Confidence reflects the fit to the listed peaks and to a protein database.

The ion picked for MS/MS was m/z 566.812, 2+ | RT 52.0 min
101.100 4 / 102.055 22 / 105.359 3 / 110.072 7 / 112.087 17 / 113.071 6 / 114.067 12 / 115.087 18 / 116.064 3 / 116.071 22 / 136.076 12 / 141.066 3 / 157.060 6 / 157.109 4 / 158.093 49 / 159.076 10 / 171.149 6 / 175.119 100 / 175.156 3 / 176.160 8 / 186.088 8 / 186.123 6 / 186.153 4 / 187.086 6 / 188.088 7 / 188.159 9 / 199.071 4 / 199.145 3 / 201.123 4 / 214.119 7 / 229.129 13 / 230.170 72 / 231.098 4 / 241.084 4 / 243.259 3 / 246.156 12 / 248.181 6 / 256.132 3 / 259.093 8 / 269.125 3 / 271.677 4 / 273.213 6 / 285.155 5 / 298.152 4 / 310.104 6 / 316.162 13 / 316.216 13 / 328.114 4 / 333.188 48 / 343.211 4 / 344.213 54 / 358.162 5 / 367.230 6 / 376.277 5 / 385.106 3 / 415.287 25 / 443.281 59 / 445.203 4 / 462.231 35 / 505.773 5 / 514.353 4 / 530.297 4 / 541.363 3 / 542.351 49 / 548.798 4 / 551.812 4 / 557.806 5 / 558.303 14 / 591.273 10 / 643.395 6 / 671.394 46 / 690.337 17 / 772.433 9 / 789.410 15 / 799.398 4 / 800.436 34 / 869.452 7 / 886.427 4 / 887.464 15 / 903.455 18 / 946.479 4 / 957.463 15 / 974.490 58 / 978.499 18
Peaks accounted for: y1+ (175.119) | y2+ (246.156) | y3+ (333.188) | y4+ (462.231) | y5+ (591.273) | y6+ (690.337) | y7+ (789.410) | b1+ (344.213) | b2+ (443.281) | b3+ (542.351) | b4+ (671.394) | b5+ (800.436) | b6+ (887.464) | y1-H2O+ (157.109) | y1-NH3+ (158.093) | y2-NH3+ (229.129) | y3-NH3+ (316.162) | y4-NH3+ (445.203) | b6-H2O+ (869.452) | a1+ (316.216) | a2+ (415.287) | a3+ (514.353) | a4+ (643.395) | precursor-H2O++ (557.806) | precursor-NH3++ (558.303) | int(SA-H2O) (141.066) | int(SA) (159.076) | int(VV-CO) (171.149) | int(VV) (199.145) | int(EE-CO) (231.098) | int(EE-H2O) (241.084) | int(EE) (259.093) | int(VEE) (358.162) | imm(E) (102.055) | imm(R-NH3) (112.087) | whole tag (230.170)
Peptide call: (+229.16)-NVVEESAR
Confidence: near certain
Mods: a TMT 6/10/11-plex tag on the N-terminus
Theoretical neutral mass: 1131.6087 Da
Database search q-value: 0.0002
Order taken from the database: none

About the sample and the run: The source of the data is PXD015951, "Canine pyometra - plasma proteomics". Sample species: Canis lupus familiaris. Conditions of this sample: material: blood plasma. Enzymatic digestion was performed using trypsin. Instrument = Q Exactive Plus.